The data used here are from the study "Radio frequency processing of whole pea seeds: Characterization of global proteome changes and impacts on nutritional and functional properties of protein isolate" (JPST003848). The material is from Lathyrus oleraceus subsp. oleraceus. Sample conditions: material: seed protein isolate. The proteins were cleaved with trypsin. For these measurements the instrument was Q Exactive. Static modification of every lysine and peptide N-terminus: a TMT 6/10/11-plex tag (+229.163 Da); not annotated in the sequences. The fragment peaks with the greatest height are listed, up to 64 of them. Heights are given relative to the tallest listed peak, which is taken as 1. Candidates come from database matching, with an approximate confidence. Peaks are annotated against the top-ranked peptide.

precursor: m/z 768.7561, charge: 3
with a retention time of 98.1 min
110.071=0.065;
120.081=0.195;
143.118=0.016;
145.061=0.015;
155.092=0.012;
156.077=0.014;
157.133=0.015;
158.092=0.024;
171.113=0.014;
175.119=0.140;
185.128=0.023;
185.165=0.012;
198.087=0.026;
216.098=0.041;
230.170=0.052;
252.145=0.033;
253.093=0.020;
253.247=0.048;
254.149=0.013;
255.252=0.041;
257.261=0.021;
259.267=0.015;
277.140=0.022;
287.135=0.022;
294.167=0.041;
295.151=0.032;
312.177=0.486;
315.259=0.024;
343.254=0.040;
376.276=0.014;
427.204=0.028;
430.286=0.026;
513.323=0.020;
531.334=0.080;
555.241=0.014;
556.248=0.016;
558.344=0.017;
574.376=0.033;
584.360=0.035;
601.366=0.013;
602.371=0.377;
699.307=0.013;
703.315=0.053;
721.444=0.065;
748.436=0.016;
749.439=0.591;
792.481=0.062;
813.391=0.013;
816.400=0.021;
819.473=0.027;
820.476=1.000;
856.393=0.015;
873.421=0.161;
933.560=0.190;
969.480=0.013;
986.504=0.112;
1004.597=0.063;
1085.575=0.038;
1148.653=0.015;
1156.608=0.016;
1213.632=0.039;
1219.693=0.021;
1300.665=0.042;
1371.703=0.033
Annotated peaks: {"820.476": "b6", "749.439": "b5", "312.177": "y2", "602.371": "b4", "120.081": "F immonium", "933.560": "b7", "873.421": "y7", "175.119": "y1", "986.504": "y8", "531.334": "b3", "721.444": "a5", "110.071": "H immonium", "1004.597": "b8", "792.481": "a6", "703.315": "y5", "230.170": "intact tag", "1300.665": "y12", "294.167": "y2-H2O", "216.098": "int(ASG)", "343.254": "b1", "1213.632": "y11", "1085.575": "y9", "584.360": "b4-H2O", "574.376": "a4", "1371.703": "y13", "295.151": "y2-NH3", "427.204": "y3", "430.286": "b2", "198.087": "int(ASG-H2O)", "315.259": "a1", "158.092": "y1-NH3", "185.128": "int(AI)", "287.135": "int(ASGA)", "1219.693": "b11", "816.400": "y6", "253.093": "int(DH)", "513.323": "b3-H2O", "1156.608": "y10", "556.248": "y4", "143.118": "int(AV-CO)", "856.393": "y7-NH3", "145.061": "int(SG)", "1148.653": "b10", "157.133": "int(AI-CO)", "171.113": "int(AV)", "969.480": "y8-NH3"}
ID: LSTAFAIASGAVLGLFEDHR
Posterior probability: 99%
Modifications: only the fixed ones; Elemental formula: C102[13C]4H167N26[15N]O30; Calculated mass: 2303.2477 Da; Intensity explained: 93%; Cleavages seen: 19 of 19; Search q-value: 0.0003; Taxon: Pisum sativum; Precursor neutral mass: 2303.246 Da; Residues the ladder does not order: none